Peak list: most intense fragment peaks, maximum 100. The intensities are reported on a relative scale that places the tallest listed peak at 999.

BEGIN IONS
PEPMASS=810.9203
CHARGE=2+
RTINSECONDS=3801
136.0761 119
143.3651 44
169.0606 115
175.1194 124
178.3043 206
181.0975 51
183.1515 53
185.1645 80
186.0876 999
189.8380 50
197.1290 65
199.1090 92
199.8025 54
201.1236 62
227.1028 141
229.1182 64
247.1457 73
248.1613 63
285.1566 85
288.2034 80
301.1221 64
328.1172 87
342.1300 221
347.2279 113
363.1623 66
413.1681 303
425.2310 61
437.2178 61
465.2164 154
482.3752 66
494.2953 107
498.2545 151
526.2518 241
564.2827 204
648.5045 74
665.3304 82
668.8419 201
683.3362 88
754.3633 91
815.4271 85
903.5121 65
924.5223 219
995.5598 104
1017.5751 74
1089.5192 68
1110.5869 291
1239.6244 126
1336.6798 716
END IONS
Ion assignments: 248.1613 is y2 | 347.2279 is y3 | 494.2953 is y4 | 924.5223 is y8 | 995.5598 is y9 | 1110.5869 is y10 | 1239.6244 is y11 | 1336.6798 is y12 | 668.8419 is y12^2 | 186.0876 is b2 | 285.1566 is b3 | 169.0606 is b2-NH3 | 197.1290 is int. VP | 199.1090 is int. PE-CO | 201.1236 is int. VT | 227.1028 is int. PE | 247.1457 is int. FV | 342.1300 is int. PED | 413.1681 is int. PEDA | 465.2164 is int. PGYF | 526.2518 is int. PEDAL | 564.2827 is int. PGYFV | 665.3304 is int. PGYFVT | 136.0761 is Imm-Y
Peptide: ANVPEDALPGYFVTK
Probability: 0.99
Other candidates: -
Molecular formula: C75H113N17O23 | Precursor mass error: +4.0 ppm | Explained intensity: 72% | Neutral mass: 1619.826 Da | Residues the ladder does not order: A1-N2, L8-Y11, T14-K15

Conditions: Digestion: trypsin. The instrument in this experiment was Orbitrap Fusion Lumos.